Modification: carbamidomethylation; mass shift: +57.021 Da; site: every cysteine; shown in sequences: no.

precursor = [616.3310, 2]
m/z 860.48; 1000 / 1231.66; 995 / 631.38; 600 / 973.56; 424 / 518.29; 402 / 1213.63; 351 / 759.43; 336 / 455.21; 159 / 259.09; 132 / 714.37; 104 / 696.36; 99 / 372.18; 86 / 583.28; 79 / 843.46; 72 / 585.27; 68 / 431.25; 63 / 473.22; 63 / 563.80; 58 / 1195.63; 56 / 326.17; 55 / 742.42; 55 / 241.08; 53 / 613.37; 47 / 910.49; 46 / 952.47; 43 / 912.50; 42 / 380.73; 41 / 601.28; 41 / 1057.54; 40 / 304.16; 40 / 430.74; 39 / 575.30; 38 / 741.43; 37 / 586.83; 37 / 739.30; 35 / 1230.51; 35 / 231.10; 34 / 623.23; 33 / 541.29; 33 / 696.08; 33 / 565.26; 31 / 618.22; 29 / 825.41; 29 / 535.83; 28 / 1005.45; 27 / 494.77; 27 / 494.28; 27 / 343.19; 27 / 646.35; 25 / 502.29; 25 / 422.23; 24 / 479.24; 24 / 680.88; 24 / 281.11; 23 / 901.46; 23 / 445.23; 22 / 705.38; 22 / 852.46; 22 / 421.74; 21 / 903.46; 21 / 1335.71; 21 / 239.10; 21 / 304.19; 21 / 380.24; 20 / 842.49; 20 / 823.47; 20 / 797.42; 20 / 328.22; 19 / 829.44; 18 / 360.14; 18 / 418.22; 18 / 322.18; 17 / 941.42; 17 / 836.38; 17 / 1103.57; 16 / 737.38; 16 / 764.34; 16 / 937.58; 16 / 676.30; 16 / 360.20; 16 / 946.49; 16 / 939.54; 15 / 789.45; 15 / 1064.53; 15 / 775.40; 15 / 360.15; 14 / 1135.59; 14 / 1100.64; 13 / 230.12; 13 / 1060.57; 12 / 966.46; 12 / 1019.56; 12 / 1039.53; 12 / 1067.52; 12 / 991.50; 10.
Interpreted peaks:
304.16,y2 +ER
518.29,y3 +K[hydroxyisobutyryl]
631.38,y4 +L
759.43,y5 +Q
860.48,y6 +T
430.74,y6 2+
973.56,y7 +I
259.09,b2 +EE
372.18,b3 +I
473.22,b4 +T
601.28,b5 +Q
714.37,b6 +L
1057.54,b8 +K[hydroxyisobutyryl]E
613.37,y4-H2O
741.43,y5-H2O
742.42,y5-NH3
842.49,y6-H2O
843.46,y6-NH3
421.74,y6-H2O 2+
422.23,y6-NH3 2+
241.08,b2-H2O
455.21,b4-H2O
583.28,b5-H2O
696.36,b6-H2O
910.49,b7-H2O
1039.53,b8-H2O
231.10,a2
445.23,a4
1231.66,p
230.12,internal TQ
328.22,internal LK[hydroxyisobutyryl]
Sequence: EEITQLK[hydroxyisobutyryl]ER
Confidence in the match: 0.90
Modified residues: hydroxyisobutyrylation on K7 | Chemical formula: C52H90N14O20 | Intensity explained: 72% | Cleavages seen: 7 of 8 | Residues the ladder does not order: none

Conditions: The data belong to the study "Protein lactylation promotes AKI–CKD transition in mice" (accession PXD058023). The sample analysed here came from Mus musculus. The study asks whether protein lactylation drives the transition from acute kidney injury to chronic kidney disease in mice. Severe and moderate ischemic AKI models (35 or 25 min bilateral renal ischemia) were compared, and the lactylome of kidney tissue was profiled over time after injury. Experimental condition: material: kidney. Proteins were cut into peptides with trypsin. Source instrument: timsTOF Pro. Processing: isotope clusters collapsed and converted to charge 1; other peaks left as measured.